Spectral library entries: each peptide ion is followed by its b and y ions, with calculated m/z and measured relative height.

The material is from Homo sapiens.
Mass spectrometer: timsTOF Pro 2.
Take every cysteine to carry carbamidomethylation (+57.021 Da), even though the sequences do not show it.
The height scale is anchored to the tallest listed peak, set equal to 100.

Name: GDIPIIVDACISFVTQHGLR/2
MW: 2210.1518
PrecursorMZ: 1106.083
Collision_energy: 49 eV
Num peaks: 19
288.203 91 y2
345.224 15 y3
383.193 69 b4
482.283 79 y4
496.277 96 b5
609.361 75 b6
708.429 100 b7
711.390 32 y6
810.458 15 y7
823.456 35 b8
894.493 82 b9
1044.558 76 y9
1157.643 15 y10
1167.608 32 b11
1317.673 15 y11
1388.710 41 y12
1500.777 62 b14
1503.737 15 y13
1602.806 15 y14

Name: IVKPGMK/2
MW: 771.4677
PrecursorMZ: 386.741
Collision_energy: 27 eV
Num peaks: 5
278.153 56 y2
335.175 83 y3
432.228 100 y4
560.323 82 y5
659.391 50 y6

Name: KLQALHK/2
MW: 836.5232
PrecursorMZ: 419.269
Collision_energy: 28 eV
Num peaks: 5
397.256 90 y3
468.293 27 y4
596.352 100 y5
691.425 10 b6
709.436 4 y6

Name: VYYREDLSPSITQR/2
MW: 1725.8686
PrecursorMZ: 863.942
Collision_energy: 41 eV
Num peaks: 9
263.139 54 b2
701.394 62 y6
711.346 77 b5
826.373 28 b6
901.510 33 y8
939.457 26 b7
1210.574 54 b10
1323.658 74 b11
1424.706 100 b12

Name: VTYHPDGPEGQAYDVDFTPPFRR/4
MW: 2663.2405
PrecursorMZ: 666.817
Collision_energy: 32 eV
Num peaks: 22
336.701 49 y5^2+
385.677 33 b7^2+
387.224 33 y6^2+
460.759 91 y7^2+
498.725 32 b9^2+
501.246 23 b4
518.272 54 y8^2+
567.806 75 y9^2+
625.320 65 y10^2+
626.783 32 b12^2+
672.394 11 y5
706.852 87 y11^2+
713.325 49 b6
742.370 45 y12^2+
770.347 100 b7
834.910 55 y14^2+
899.431 96 y15^2+
996.442 54 b9
1053.464 46 b10
1082.508 12 y19^2+
1181.522 11 b11
1252.559 16 b12

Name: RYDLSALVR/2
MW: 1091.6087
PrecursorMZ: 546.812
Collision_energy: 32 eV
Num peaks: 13
320.172 33 b2
387.271 100 y3
435.199 87 b3
458.309 90 y4
545.341 94 y5
548.283 59 b4
635.315 16 b5
658.425 80 y6
706.352 84 b6
773.452 64 y7
819.436 39 b7
918.504 14 b8
936.515 77 y8

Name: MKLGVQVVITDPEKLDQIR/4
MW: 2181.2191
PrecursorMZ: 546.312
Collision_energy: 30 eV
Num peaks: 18
416.262 22 y3
430.248 37 b4
499.785 58 y8^2+
529.317 27 b5
531.289 23 y4
557.299 40 y9^2+
607.822 92 y10^2+
644.373 100 y5
657.375 26 b6
664.364 46 y11^2+
713.899 66 y12^2+
756.444 60 b7
772.468 11 y6
855.512 60 b8
901.510 40 y7
968.596 78 b9
998.563 12 y8
1214.638 28 y10